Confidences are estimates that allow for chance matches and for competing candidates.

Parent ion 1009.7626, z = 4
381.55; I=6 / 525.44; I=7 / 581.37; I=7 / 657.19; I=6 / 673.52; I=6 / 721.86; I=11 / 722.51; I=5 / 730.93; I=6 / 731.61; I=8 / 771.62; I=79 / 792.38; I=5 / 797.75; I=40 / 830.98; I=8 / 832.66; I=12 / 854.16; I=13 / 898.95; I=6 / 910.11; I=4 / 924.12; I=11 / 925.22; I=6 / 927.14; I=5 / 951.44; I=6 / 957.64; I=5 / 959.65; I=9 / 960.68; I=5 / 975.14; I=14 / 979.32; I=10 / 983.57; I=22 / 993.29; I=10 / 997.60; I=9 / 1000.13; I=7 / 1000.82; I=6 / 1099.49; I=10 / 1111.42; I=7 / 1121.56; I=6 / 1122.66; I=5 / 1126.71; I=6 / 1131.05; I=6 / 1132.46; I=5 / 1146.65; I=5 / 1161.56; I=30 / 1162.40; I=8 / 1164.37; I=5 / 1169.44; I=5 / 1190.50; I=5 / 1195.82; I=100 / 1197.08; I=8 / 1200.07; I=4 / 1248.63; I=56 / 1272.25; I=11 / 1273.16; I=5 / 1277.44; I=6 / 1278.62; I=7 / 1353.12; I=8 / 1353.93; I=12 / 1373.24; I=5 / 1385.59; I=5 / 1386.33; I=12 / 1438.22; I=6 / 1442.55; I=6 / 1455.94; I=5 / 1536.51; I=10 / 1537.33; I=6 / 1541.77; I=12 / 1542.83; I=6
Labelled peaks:
ion	m/z
y20++	959.65
y30++	1438.22
b10	1161.56
b13 +PIA	1442.55
b13++	721.86
b14 +V	1541.77
b14++	771.62
y12-H2O	1278.62
b10 M+1	1162.40
b14 M+1	1542.83
Matches:
- [TMT6plex]-ENSGSSSIGIPIAVPTPSPPTAGPAAPGAAPGSQYGTM[Carbamidomethyl]TR (confidence 25%)
Observed mass: 4035.021 Da

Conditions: Organism(s): Mus musculus. The digestion used trypsin. Note that fragmentation was by CID. Expect fragment mass errors of up to 0.5 m/z.